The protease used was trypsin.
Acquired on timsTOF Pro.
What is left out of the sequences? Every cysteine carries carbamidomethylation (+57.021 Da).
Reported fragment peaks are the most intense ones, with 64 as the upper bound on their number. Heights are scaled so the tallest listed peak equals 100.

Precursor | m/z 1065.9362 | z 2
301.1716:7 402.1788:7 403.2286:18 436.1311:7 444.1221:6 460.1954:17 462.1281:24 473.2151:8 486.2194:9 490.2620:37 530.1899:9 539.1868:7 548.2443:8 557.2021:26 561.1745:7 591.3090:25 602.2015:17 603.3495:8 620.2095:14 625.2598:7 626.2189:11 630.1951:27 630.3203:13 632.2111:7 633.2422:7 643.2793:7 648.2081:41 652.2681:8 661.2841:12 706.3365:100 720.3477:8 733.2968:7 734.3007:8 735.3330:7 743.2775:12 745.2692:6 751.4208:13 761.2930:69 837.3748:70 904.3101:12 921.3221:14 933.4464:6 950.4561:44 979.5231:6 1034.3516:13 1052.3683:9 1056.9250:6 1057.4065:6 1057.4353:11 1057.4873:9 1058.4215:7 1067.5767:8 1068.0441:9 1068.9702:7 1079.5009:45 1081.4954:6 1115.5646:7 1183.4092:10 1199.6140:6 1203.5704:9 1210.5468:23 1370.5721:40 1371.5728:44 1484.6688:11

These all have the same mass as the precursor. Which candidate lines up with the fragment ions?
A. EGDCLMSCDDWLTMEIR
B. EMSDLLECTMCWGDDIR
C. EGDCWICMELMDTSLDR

Answer: C
Count of matched b and y ions: 1 for A, 1 for B and 14 for C.

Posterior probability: 0.99
Annotated peaks: y3 = 403.2286 | b4-H2O = 444.1221 | b4 = 462.1281 | y4 = 490.2620 | y5 = 591.3090 | a5 = 620.2095 | b5-H2O = 630.1951 | b5 = 648.2081 | y6 = 706.3365 | a6 = 733.2968 | b6-H2O = 743.2775 | b6 = 761.2930 | y7 = 837.3748 | b7 = 921.3221 | y8 = 950.4561 | b8-H2O = 1034.3516 | b8 = 1052.3683 | prec-H2O²⁺ = 1056.9250 | prec-H2O²⁺ 13C = 1057.4353 | y9 = 1079.5009 | y10 = 1210.5468 | y11 = 1370.5721 | y11 13C = 1371.5728